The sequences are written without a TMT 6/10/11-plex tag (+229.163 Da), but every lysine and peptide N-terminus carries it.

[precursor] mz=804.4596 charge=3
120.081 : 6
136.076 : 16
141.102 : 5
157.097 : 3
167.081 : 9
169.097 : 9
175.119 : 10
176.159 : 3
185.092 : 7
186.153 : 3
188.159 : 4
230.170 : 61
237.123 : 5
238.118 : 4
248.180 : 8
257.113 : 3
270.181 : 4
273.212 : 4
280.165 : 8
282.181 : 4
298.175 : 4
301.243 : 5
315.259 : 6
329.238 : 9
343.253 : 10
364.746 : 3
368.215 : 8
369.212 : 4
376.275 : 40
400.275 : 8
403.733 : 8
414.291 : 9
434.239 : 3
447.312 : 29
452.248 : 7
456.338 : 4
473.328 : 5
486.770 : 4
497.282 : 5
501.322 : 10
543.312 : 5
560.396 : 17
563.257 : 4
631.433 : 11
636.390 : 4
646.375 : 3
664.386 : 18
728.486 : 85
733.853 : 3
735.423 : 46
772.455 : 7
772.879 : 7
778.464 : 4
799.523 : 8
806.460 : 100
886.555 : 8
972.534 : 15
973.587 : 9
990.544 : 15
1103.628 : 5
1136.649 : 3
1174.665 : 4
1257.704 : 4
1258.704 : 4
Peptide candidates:
#1 VATYAAPSIATYSSAPALAK | 99%
PTMs: only the fixed ones
Chemical formula: C105[13C]8H181N23[15N]2O32
Calculated mass: 2410.3514 Da
Precursor mass error: +2.3 ppm
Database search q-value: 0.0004
Protein: Cuticular protein 76Bd, isoform C (Cpr76Bd, M9PFX4)
Location: 594-613
Order not shown by the fragments: P7-S8
Assigned peaks:
m/z 376.28: y1
m/z 447.31: y2
m/z 560.40: y3
m/z 631.43: y4
m/z 728.49: y5
m/z 364.75: y5^2
m/z 799.52: y6
m/z 886.56: y7
m/z 973.59: y8
m/z 1136.65: y9
m/z 329.24: b1
m/z 400.28: b2
m/z 501.32: b3
m/z 664.39: b4
m/z 735.42: b5
m/z 806.46: b6
m/z 990.54: b8
m/z 1103.63: b9
m/z 1174.67: b10
m/z 646.38: b4-H2O
m/z 972.53: b8-H2O
m/z 1257.70: b11-H2O
m/z 301.24: a1
m/z 473.33: a3
m/z 636.39: a4
m/z 778.46: a6
m/z 141.10: int. AP-CO
m/z 157.10: int. PS-CO
m/z 167.08: int. PS-H2O
m/z 169.10: int. AP
m/z 185.09: int. PS
m/z 280.17: int. PSI-H2O
m/z 282.18: int. PAL
m/z 298.18: int. PSI
m/z 369.21: int. APSI
m/z 136.08: imm(Y)
m/z 230.17: whole tag
m/z 1258.70: b11-H2O 13C

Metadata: Sample origin: Drosophila melanogaster. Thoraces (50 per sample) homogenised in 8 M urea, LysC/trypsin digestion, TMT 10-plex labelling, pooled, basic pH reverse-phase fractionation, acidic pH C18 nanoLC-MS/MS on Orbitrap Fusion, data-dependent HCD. Conditions of this sample: run type: fraction series; strain: w1118; material: thorax (skeletal muscle), male; mixed conditions: age 1 week and 8 weeks; fraction: 6. The proteins underwent trypsin digestion. Spectra from Orbitrap Fusion, fragmentation method HCD.